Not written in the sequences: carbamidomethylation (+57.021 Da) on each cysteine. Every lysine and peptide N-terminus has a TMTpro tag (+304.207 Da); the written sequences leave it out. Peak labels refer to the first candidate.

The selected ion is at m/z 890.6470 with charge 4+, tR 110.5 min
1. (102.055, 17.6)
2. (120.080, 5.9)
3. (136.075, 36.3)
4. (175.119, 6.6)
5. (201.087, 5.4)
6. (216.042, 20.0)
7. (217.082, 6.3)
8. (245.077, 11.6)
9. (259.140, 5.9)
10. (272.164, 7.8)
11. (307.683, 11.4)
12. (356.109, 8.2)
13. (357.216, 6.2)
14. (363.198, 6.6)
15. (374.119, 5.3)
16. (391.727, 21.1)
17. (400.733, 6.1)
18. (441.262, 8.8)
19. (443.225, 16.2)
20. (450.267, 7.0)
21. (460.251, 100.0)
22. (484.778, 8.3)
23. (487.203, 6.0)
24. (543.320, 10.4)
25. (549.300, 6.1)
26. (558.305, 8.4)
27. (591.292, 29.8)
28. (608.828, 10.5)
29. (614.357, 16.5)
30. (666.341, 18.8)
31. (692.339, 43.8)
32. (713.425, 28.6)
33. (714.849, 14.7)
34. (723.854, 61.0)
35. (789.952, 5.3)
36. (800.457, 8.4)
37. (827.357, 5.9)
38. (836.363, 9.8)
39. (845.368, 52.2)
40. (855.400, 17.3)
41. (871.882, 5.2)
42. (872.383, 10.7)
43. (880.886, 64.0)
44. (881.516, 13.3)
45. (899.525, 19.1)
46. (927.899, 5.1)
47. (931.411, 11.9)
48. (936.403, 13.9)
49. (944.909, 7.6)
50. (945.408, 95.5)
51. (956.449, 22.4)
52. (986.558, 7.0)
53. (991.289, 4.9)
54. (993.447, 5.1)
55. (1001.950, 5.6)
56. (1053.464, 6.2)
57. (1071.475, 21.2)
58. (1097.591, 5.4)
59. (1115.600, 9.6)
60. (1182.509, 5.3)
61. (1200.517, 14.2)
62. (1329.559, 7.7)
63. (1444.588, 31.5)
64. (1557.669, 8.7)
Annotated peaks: y_1 +R at 175.12, y_3 +ST at 363.20, y_4 +P at 460.25, y_5 +M at 591.29, y_6 +T at 692.34, y_7 +Y at 855.40, y_8 +T at 956.45, y_9 +D at 1071.48, y_10 +E at 1200.52, y_11 +E at 1329.56, y_12 +D at 1444.59, y_13 +I at 1557.67, b_2 +TH at 543.32, b_2 2+ at 272.16, b_3 +A at 614.36, b_3 2+ at 307.68, b_4 +V at 713.43, b_4 2+ at 357.22, b_5 +S at 800.46, b_5 2+ at 400.73, b_6 +V at 899.53, b_6 2+ at 450.27, b_7 +S at 986.56, b_8 +E at 1115.60, b_8 2+ at 558.31, b_9 2+ +T at 608.83, b_10 2+ +D at 666.34, b_11 2+ +D at 723.85, b_12 2+ +Y(+79.97) at 845.37, b_13 2+ +A at 880.89, b_14 2+ +E at 945.41, b_15 2+ +I at 1001.95, y_2-NH3 at 259.14, y_4-NH3 at 443.23, y_9-H2O at 1053.46, y_10-H2O at 1182.51, b_5-H2O 2+ at 391.73, b_6-H2O at 881.52, b_6-H2O 2+ at 441.26, b_7-H2O 2+ at 484.78, b_8-H2O at 1097.59, b_8-H2O 2+ at 549.30, b_11-H2O 2+ at 714.85, b_12-H2O 2+ at 836.36, b_13-H2O 2+ at 871.88, b_14-H2O 2+ at 936.40, int AE at 201.09, int SE at 217.08, int DE at 245.08, int DEE-H2O at 356.11, int DEE at 374.12, int IDEE at 487.20, immonium E at 102.06, immonium Y at 136.08, immonium Y(ph) at 216.04, b_13-H2O 2+ isotope at 872.38
Possible peptides:
  THAVSVSETDDY(+79.97)AEIIDEEDTYTMPSTR (99%)
Formula: C141[13C]7H229N34[15N]2O61PS
Theoretical neutral mass: 3558.5558 Da
Bond coverage: 25 of 27
Neutral mass: 3558.559 Da
Order not shown by the fragments: T1-H2, S26-T27

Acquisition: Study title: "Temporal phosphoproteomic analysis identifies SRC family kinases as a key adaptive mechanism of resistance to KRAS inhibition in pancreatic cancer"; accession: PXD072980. The biological source of the sample is Homo sapiens. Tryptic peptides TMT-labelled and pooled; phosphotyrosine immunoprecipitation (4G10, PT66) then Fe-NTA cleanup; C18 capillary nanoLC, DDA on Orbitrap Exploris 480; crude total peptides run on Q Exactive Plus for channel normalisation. Recorded for this sample: strain: SU.86.86; material: pancreatic cancer cells. Enzymatic digestion was performed using trypsin. MS2 spectra: HCD, acquired on Orbitrap Exploris 480.